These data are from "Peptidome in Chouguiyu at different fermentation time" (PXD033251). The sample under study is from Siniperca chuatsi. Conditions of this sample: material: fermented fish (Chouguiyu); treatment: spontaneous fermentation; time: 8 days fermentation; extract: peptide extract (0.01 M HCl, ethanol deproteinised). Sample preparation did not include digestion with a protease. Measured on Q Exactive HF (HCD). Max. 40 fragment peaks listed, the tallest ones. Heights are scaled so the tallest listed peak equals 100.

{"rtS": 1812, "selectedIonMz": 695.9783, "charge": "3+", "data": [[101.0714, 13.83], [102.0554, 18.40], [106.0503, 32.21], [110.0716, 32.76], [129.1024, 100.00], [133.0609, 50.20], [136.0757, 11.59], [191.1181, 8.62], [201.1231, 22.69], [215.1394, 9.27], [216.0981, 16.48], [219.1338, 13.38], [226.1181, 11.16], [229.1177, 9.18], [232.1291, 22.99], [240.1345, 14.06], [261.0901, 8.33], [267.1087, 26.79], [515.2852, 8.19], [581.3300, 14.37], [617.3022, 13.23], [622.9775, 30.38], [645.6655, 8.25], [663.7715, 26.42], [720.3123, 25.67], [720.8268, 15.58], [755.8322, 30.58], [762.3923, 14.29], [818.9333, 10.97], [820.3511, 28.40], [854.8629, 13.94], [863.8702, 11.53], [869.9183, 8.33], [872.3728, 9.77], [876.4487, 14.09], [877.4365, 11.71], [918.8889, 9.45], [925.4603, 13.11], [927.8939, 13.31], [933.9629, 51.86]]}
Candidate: HEMEEAQERADIAESQVN, probability 90%
Theoretical neutral mass: 2084.9069 Da
Precursor mass error: +3.0 ppm
Cleavages seen: 8 of 17
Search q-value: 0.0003
Precursor neutral mass: 2084.913 Da
Fragment matches: 133.06: y1 +N | 232.13: y2 +V | 267.11: b2 +HE | 663.77: b11²⁺ | 720.31: b12²⁺ +I | 755.83: b13²⁺ +A | 820.35: b14²⁺ +E | 863.87: b15²⁺ +S | 927.89: b16²⁺ +Q | 854.86: b15-H2O²⁺ | 918.89: b16-H2O²⁺ | 101.07: Imm-Q | 102.06: Imm-E | 110.07: Imm-H